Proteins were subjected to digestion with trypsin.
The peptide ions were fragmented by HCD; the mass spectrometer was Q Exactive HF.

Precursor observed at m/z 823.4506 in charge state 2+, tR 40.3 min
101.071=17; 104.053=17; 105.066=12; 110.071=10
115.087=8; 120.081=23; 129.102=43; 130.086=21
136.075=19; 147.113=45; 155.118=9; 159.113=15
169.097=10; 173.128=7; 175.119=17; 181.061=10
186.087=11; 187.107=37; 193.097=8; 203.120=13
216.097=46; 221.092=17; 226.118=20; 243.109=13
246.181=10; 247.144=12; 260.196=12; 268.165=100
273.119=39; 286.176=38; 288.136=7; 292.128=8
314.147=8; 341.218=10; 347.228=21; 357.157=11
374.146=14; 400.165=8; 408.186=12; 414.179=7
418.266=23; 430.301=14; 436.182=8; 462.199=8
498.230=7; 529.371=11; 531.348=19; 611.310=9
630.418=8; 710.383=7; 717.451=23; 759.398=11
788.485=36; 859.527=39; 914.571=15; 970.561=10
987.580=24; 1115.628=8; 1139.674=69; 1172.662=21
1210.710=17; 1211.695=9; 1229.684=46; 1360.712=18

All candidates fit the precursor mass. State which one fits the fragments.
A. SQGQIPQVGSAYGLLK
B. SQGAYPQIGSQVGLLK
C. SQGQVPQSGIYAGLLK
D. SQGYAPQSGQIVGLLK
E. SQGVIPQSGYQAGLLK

SQGYAPQSGQIVGLLK, listed as D. b and y ions with a match: 6 for A, 8 for B, 5 for C, 10 for D and 6 for E.

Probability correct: 0.99
Marked peaks: y(11) (1139.674) | b(2) (216.097) | y(1) (147.113) | y(1)-H2O (129.102) | b(3) (273.119) | y(1)-NH3 (130.086) | imm(Y) (136.075) | y(12) (1210.710) | imm(Q) (101.071) | y(9) (914.571) | y(4) (430.301) | a(4) (408.186) | y(2) (260.196) | y(5) (529.371) | internal QIV (341.218) | internal PQSGQI (611.310) | b(4) (436.182) | internal GYA (292.128) | internal PQSGQ (498.230)